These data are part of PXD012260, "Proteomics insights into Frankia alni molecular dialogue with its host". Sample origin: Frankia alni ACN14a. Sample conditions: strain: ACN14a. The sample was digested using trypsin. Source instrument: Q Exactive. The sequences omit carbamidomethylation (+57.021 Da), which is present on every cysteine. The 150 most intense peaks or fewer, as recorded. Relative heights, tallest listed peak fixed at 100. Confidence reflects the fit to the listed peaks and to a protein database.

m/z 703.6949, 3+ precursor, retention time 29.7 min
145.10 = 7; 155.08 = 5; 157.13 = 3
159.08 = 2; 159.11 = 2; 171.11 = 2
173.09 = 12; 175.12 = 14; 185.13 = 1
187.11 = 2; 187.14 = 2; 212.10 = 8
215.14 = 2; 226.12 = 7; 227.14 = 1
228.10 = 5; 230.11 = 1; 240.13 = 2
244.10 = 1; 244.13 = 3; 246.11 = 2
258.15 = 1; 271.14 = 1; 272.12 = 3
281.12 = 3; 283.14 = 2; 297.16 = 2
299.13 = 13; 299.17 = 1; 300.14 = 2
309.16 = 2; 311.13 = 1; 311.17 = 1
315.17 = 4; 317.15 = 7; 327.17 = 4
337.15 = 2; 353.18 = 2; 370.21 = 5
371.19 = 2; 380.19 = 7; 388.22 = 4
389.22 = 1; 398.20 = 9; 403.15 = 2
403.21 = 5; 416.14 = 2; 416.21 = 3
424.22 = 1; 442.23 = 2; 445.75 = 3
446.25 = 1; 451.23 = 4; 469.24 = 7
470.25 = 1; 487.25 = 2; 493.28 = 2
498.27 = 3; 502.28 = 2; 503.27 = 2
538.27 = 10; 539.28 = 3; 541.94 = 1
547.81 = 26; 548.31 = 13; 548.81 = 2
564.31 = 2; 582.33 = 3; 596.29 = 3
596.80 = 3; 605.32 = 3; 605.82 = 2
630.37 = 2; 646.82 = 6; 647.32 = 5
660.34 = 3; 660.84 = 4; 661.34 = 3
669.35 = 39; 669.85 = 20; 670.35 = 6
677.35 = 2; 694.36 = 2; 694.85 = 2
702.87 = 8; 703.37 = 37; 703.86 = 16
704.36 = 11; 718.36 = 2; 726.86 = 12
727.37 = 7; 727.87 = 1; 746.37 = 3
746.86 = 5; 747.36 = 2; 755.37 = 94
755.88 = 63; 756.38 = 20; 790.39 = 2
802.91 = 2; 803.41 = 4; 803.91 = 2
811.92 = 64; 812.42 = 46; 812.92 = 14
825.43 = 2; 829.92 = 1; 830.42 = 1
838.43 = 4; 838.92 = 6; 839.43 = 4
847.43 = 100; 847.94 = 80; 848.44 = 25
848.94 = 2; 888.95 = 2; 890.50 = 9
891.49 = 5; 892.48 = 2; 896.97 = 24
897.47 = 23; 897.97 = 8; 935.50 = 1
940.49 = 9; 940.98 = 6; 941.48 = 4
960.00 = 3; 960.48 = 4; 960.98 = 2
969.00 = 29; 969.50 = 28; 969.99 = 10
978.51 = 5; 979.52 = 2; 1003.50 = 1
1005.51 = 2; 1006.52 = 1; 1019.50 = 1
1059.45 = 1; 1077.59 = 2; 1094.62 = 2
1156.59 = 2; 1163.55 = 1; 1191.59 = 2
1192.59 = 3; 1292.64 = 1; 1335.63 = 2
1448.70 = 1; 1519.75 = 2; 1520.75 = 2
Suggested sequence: ATGSVALGDQDVSTLRPHER - confident, 99%
PTMs: none | Formula: C87H145N29O32 | Theoretical neutral mass: 2108.0610 Da | Mass error: +0.9 ppm | Explained intensity: 84% | Protein's organism: Frankia alni | Order taken from the database: A1-T2, S13-R16, P17-E19
Fragment annotation: 175.12 is y1; 538.27 is y4; 498.27 is y8^2; 1094.62 is y9; 547.81 is y9^2; 605.32 is y10^2; 669.35 is y11^2; 726.86 is y12^2; 755.37 is y13^2; 811.92 is y14^2; 847.43 is y15^2; 896.97 is y16^2; 940.49 is y17^2; 969.00 is y18^2; 173.09 is b2; 230.11 is b3; 317.15 is b4; 416.21 is b5; 487.25 is b6; 677.35 is y5-17; 890.50 is y7-18; 445.75 is y7-18^2; 978.51 is y8-17; 1077.59 is y9-17; 660.34 is y11-18^2; 660.84 is y11-17^2; 718.36 is y12-17^2; 746.37 is y13-18^2; 746.86 is y13-17^2; 802.91 is y14-18^2; 803.41 is y14-17^2; 838.43 is y15-18^2; 838.92 is y15-17^2; 960.00 is y18-18^2; 960.48 is y18-17^2; 155.08 is b2-18; 212.10 is b3-18; 299.13 is b4-18; 398.20 is b5-18; 469.24 is b6-18; 582.33 is b7-18; 145.10 is a2; 388.22 is a5; 157.13 is AL-28 internal; 159.08 is TG internal; 159.11 is SV-28 internal; 171.11 is VA internal; 185.13 is AL internal; 187.11 is SV internal; 226.12 is GSV-18 internal; 228.10 is TGS-18 internal; 240.13 is SVA-18 internal; 244.13 is GSV internal; 246.11 is TGS internal; 258.15 is SVA internal; 315.17 is GSVA internal; 416.14 is GDQD internal; 300.14 is b4-18 iso1; 389.22 is a5 iso1; 446.25 is y7-18^2 iso1; 470.25 is b6-18 iso1; 539.28 is y4 iso1; 548.31 is y9^2 iso1; 548.81 is y9^2 iso2; 605.82 is y10^2 iso1; 661.34 is y11-17^2 iso1; 669.85 is y11^2 iso1; 670.35 is y11^2 iso2; 727.37 is y12^2 iso1; 727.87 is y12^2 iso2; 747.36 is y13-17^2 iso1; 755.88 is y13^2 iso1; 756.38 is y13^2 iso2; 803.91 is y14-17^2 iso1; 812.42 is y14^2 iso1; 812.92 is y14^2 iso2; 839.43 is y15-17^2 iso1; 847.94 is y15^2 iso1; 848.44 is y15^2 iso2; 848.94 is y15^2 iso3; 897.47 is y16^2 iso1; 897.97 is y16^2 iso2; 940.98 is y17^2 iso1; 941.48 is y17^2 iso2; 960.98 is y18-17^2 iso1; 969.50 is y18^2 iso1; 969.99 is y18^2 iso2; 979.52 is y8-17 iso1
Probably co-isolated: ITGEDPYKVPMR, charge 2, m/z 703.36; its peaks: 215.14 is b2; 403.21 is y3; 502.28 is y4; 630.37 is y5; 1191.59 is y10; 1292.64 is y11